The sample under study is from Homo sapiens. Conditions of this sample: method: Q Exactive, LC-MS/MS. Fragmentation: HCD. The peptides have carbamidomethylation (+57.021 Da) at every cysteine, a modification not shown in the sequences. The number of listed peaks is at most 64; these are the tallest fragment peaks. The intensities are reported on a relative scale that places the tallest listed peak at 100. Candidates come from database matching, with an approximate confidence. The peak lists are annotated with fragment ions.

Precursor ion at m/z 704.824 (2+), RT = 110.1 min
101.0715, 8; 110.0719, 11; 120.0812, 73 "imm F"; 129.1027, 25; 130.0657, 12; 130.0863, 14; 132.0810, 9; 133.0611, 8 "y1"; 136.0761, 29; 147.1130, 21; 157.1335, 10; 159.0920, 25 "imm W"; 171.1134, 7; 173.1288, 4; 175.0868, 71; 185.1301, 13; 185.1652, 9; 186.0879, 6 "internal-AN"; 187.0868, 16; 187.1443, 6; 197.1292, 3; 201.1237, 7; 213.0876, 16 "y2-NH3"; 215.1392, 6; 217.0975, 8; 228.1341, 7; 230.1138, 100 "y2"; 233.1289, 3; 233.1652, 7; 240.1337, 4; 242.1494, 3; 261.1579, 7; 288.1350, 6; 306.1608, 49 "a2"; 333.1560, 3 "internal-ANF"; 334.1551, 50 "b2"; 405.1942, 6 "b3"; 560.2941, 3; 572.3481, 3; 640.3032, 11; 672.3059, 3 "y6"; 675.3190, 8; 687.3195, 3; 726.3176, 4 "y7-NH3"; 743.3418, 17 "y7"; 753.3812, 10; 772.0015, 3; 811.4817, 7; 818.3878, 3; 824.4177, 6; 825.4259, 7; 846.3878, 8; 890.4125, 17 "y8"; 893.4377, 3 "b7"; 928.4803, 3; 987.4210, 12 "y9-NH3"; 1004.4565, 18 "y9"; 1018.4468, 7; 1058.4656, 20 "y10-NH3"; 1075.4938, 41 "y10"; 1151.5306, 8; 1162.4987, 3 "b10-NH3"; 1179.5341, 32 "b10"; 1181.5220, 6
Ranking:
1. FWANFARN[+0.9840]GNPN (confidence 80%)
2. FWANFARNGN[+0.9840]PN (confidence 15%)
The fragments leave the site open.
Organism: Homo sapiens